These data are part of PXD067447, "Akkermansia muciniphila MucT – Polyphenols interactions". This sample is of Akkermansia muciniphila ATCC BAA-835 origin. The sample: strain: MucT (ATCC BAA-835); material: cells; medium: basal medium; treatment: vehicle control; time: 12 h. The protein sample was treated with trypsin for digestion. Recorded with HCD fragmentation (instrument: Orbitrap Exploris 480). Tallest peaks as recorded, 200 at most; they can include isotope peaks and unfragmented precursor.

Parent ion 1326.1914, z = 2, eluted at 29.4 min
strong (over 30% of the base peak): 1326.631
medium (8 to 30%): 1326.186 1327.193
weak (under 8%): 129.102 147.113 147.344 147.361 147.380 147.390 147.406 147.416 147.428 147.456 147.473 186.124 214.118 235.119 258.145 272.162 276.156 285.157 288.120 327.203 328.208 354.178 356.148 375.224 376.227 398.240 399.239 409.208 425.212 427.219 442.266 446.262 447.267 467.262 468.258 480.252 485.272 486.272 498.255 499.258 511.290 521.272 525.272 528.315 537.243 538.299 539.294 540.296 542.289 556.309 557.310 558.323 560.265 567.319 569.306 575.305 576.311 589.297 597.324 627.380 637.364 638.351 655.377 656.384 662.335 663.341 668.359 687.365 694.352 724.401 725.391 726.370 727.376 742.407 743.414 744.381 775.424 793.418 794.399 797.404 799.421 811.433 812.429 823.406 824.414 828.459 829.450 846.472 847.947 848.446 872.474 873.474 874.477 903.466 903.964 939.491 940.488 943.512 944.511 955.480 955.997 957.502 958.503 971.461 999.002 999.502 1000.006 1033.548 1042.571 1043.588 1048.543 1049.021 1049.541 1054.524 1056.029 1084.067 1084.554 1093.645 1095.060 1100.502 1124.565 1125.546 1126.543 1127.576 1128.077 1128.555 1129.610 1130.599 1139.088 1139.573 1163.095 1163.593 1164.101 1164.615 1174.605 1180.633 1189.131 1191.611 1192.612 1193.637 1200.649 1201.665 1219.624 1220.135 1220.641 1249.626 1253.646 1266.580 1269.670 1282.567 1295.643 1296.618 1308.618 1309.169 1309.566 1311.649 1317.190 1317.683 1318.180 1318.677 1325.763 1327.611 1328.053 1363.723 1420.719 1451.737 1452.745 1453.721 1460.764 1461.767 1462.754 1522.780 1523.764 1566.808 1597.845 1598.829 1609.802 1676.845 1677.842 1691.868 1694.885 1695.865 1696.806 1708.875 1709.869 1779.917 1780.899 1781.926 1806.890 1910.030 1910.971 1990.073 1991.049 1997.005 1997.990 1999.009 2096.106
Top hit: NVIASAVSSQPHPYASVAPISEAVEK
Assignment confidence: firm, 99%
PTMs: none
Calculated mass: 2650.3602 Da
Mass error: +3.0 ppm
Share of listed intensity explained: 37%
Cleavages seen: 24 of 25
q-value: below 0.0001
Protein: Uncharacterized protein (Amuc_1411, B2UKW1)
Position in protein: 126-151
Species: Akkermansia muciniphila
Residues whose order the peaks leave open: N1-V2
Assigned peaks:
129.102: y1-H2O
147.113: y1
186.124: a2
214.118: b2
235.119: PH internal
258.145: y2-H2O
272.162: IAS internal
276.156: y2
288.120: SEA internal
327.203: b3
328.208: b3 M+1
375.224: y3
376.227: y3 M+1
398.240: b4
399.239: b4 M+1
427.219: PISE internal
446.262: y4
447.267: y4 M+1
467.262: b5-H2O
485.272: b5
486.272: b5 M+1
498.255: PISEA internal
499.258: PISEA internal M+1
528.315: a6
538.299: b6-H2O
556.309: b6
557.310: b6 M+1
575.305: y5
576.311: y5 M+1
589.297: PYASVA internal
597.324: PISEAV internal
627.380: a7
637.364: b7-H2O
638.351: b7-NH3
655.377: b7
656.384: b7 M+1
662.335: y6
663.341: y6 M+1
724.401: b8-H2O
725.391: b8-NH3
726.370: b14²⁺
742.407: b8
743.414: b8 M+1
775.424: y7
799.421: y15²⁺
811.433: b9-H2O
812.429: b9-H2O M+1
829.450: b9
847.947: y16²⁺
848.446: y16²⁺ M+1
872.474: y8
873.474: y8 M+1
874.477: y8 M+2
903.466: y17-NH3²⁺
903.964: y17-NH3²⁺ M+1
939.491: b10-H2O
940.488: b10-H2O M+1
943.512: y9
944.511: y9 M+1
955.480: y18²⁺
957.502: b10
958.503: b10 M+1
999.002: y19²⁺
999.502: y19²⁺ M+1
1000.006: y19²⁺ M+2
1042.571: y10
1048.543: y20²⁺
1084.067: y21²⁺
1095.060: b22-NH3²⁺
1127.576: y22²⁺
1128.077: y22²⁺ M+1
1129.610: y11
1139.088: b23²⁺
1163.095: y23²⁺
1163.593: y23²⁺ M+1
1164.101: y23²⁺ M+2
1191.611: b12
1192.612: b12 M+1
1200.649: y12
1219.624: y24²⁺
1220.135: y24²⁺ M+1
1220.641: y24²⁺ M+2
1317.190: precursor-H2O²⁺
1317.683: precursor-NH3²⁺
1318.180: precursor-NH3²⁺ M+1
1318.677: precursor-NH3²⁺ M+2
1326.186: precursor²⁺
1363.723: y13
1451.737: b14
1452.745: b14 M+1
1460.764: y14
1461.767: y14 M+1
1522.780: b15
1597.845: y15
1609.802: b16
1676.845: y16-H2O
1677.842: y16-H2O M+1
1694.885: y16
1708.875: b17
1709.869: b17 M+1
1779.917: b18
1997.005: y19